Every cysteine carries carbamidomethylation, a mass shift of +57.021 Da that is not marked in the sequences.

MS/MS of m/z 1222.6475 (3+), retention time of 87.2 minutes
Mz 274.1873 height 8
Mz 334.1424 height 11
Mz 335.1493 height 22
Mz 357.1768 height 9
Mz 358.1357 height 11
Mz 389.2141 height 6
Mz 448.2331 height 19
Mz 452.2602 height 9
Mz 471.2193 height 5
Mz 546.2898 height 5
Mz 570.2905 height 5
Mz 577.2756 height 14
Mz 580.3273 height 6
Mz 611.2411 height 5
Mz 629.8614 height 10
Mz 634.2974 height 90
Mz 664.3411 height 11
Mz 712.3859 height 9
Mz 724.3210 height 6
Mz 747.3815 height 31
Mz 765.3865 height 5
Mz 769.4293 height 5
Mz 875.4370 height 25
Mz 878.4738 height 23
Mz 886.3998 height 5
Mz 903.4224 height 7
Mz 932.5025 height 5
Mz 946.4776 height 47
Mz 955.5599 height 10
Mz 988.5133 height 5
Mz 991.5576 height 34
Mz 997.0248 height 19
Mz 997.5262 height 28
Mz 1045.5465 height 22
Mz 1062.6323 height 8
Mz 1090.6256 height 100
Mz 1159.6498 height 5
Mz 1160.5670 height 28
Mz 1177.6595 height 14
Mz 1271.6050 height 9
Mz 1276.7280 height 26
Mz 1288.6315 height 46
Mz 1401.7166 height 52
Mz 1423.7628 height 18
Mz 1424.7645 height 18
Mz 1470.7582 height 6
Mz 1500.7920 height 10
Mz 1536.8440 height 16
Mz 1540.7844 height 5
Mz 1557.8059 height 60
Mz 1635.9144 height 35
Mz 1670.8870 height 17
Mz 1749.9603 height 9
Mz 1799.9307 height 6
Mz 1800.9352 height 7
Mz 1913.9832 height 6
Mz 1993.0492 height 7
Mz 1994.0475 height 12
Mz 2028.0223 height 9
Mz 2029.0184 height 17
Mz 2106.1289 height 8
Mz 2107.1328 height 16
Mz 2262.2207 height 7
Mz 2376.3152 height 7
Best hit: QALR[+0.9840]PDTILVSVMLVN[+0.9840]NEIGVIQDVAQIGEICR (0.75) / QALR[+0.9840]PDTILVSVMLVNN[+0.9840]EIGVIQDVAQIGEICR (0.15)
Positional isomers that this scan does not fully resolve.
Protein: Cysteine desulfurase IscS (iscS, Q0KCH2)
Residues: 140-172
Species: Cupriavidus necator
Measured neutral mass: 3664.921 Da
Annotation (best match):
m/z 335.1493: y2
m/z 448.2331: y3
m/z 577.2756: y4
m/z 634.2974: y5
m/z 747.3815: y6
m/z 875.4370: y7
m/z 946.4776: y8
m/z 1045.5465: y9
m/z 1160.5670: y10
m/z 1288.6315: y11
m/z 1401.7166: y12
m/z 1500.7920: y13
m/z 1557.8059: y14
m/z 1670.8870: y15
m/z 1799.9307: y16
m/z 1913.9832: y17
m/z 2029.0184: y18
m/z 1271.6050: y11-NH3
m/z 1540.7844: y14-NH3
m/z 452.2602: b4-H2O
m/z 664.3411: b6-H2O
m/z 765.3865: b7-H2O
m/z 878.4738: b8-H2O
m/z 991.5576: b9-H2O
m/z 1090.6256: b10-H2O
m/z 1177.6595: b11-H2O
m/z 1276.7280: b12-H2O
m/z 357.1768: internal NEI
m/z 471.2193: internal R[+0.9840]PDT
m/z 1800.9352: y16 M+1

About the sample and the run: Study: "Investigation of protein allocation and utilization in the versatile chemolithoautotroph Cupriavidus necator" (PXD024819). The sample originates from Cupriavidus necator H16. Sample conditions: strain: H16 (DSM 428); genome: GCA_000009285.2; material: whole cells; setting: chemostat steady state; medium: minimal medium, ammonium limitation (fructose carbon source); dilution rate: 0.20 per hour. Protein cleavage by trypsin. The spectra come from Q Exactive HF, and fragmentation was by HCD.